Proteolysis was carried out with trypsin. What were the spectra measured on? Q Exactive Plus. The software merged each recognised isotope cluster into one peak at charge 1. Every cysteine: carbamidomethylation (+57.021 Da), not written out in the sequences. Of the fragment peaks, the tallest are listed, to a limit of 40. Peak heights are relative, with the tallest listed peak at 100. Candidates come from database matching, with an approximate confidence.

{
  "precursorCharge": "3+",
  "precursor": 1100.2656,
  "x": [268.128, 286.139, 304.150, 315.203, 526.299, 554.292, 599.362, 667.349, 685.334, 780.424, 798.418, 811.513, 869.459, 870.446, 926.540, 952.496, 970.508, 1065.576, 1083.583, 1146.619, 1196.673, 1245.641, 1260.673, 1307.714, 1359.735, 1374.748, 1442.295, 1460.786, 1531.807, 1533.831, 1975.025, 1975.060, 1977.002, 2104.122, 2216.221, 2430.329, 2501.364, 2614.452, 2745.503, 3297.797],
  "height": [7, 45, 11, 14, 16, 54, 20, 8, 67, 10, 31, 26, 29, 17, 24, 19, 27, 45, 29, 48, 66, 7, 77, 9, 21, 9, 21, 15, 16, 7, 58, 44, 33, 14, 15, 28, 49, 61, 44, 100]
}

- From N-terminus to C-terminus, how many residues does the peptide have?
  Length: 31 residues.

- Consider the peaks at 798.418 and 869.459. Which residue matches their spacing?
  Here the gap is 71.041, a match for alanine (A) with its residue mass of 71.037.

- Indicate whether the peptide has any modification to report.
  None.

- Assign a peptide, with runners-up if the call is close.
  1) TTTIHMLATLLKPTSGTATVNGYDIVRQPAK: 0.99

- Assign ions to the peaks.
  286.139 -> b3-H2O | 304.150 -> b3 | 315.203 -> y3 | 526.299 -> a5 | 554.292 -> b5 | 599.362 -> y5 | 685.334 -> b6 | 798.418 -> b7 | 811.513 -> y7 | 869.459 -> b8 | 926.540 -> y8 | 952.496 -> b9-H2O | 970.508 -> b9 | 1065.576 -> b10-H2O | 1083.583 -> b10 | 1146.619 -> y10 | 1196.673 -> b11 | 1260.673 -> y11 | 1307.714 -> y25++ | 1359.735 -> y12 | 1460.786 -> y13 | 1531.807 -> y14 | 1975.025 -> y19 | 2216.221 -> y21 | 2430.329 -> y23 | 2501.364 -> y24 | 2614.452 -> y25 | 2745.503 -> y26

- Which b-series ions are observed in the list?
  b3, b5, b6, b7, b8, b9, b10 and b11.

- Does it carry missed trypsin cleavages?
  Missed after R27; count 1.

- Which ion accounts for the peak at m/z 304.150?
  m/z 304.150 = b3; the first 3 residues (TTT), charge 1+.